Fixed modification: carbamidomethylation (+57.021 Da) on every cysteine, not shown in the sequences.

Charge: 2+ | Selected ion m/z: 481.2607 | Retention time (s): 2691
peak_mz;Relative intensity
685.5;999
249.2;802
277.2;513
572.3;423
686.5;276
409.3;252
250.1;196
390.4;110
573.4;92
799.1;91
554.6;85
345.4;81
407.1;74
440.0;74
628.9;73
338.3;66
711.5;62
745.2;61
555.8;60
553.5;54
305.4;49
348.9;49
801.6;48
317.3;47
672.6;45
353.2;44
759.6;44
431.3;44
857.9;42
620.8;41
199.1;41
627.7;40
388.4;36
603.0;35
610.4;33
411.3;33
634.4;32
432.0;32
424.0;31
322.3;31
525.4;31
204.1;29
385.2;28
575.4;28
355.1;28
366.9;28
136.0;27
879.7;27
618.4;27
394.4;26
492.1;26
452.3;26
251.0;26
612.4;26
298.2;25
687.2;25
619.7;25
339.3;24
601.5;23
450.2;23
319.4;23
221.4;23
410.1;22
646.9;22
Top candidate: YIIYAYR
Conf.: highly likely, 85%
Formula: C48H68N10O11
Calculated monoisotopic mass: 960.5069 Da
Matched intensity: 63%
Backbone bonds with an ion: 4 of 6
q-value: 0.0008
Protein's organism: Sus scrofa
Assignments: 249.2 -> a2; 277.2 -> b2; 338.3 -> y2; 390.4 -> b3; 409.3 -> y3; 525.4 -> a4; 553.5 -> b4; 572.3 -> y4; 573.4 -> y4 M+1; 685.5 -> y5; 686.5 -> y5 M+1; 759.6 -> a6

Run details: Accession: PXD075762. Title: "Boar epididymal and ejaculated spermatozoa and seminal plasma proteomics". The sample was taken from Sus scrofa domesticus. Recorded for this sample: strain: Pietrain; material: epididymal spermatozoa; health: mature fertile; fraction: gel band 16; extract: SDS extraction, SDS-PAGE in-gel tryptic digest. The peptides result from digestion with trypsin. Spectra from LTQ Orbitrap Velos, fragmentation method CID. Expect fragment mass errors of up to 0.5 m/z.